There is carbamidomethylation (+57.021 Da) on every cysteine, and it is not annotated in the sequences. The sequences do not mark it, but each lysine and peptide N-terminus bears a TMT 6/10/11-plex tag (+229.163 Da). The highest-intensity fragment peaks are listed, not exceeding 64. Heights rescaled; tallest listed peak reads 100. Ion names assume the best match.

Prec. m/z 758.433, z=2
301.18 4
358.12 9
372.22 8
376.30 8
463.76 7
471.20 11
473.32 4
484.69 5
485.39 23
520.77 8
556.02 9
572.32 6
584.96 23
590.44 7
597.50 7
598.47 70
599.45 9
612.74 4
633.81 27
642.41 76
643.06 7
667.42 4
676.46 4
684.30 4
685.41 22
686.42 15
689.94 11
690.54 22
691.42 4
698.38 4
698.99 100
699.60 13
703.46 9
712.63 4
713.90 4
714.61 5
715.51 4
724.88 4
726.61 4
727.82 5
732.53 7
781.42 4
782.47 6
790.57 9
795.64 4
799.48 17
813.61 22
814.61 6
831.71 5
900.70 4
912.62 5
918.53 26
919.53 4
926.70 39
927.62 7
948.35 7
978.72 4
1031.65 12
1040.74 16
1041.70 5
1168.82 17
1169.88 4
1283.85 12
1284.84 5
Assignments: 590.44 [y5]; 703.46 [y6 +L]; 918.53 [y8 +SQ]; 1031.65 [y9 +I]; 301.18 [b1 +A]; 372.22 [b2 +A]; 485.39 [b3 +I]; 598.47 [b4 +I]; 813.61 [b6 +SQ]; 926.70 [b7 +L]; 1040.74 [b8 +N]; 1168.82 [b9 +Q]; 1283.85 [b10 +D]; 572.32 [y5-18]; 795.64 [b6-18]; 685.41 [y6-18 or b5]; 599.45 [b4 iso1]; 814.61 [b6 iso1]; 919.53 [y8 iso1]; 927.62 [b7 iso1]; 1041.70 [b8 iso1]; 1169.88 [b9 iso1]; 1284.84 [b10 iso1]
Sequence: AAIISQLNQDLT
Conf.: 99%
Chemical formula: C63[13C]4H115N16[15N]O22
Theoretical neutral mass: 1514.8507 Da
Cleavages seen: 9 of 11
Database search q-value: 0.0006
Protein match: Amine oxidase domain-containing protein (PECAL_5P09740, A0A8J2WQH9)
Position in protein: 678-689

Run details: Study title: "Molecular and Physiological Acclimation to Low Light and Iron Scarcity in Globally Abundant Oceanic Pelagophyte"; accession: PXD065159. Organism: Pelagomonas calceolata. Cell pellets lysed, proteins reduced, alkylated, trypsin digested, C18 desalted, TMT10plex labelled with pooled reference channels, five sets fractionated by high-pH C18 and analysed on an LTQ Orbitrap Velos. Sample conditions: strain: CCMP1756; material: cells; medium: Aquil synthetic seawater; mixed conditions: iron replete, deplete and resupply at high and low light, day and night, plus pooled reference; fraction: 4. Peptides were produced with trypsin as the protease. Fragmentation: CID; instrument: LTQ Orbitrap Velos. Expect fragment mass errors of up to 0.5 m/z.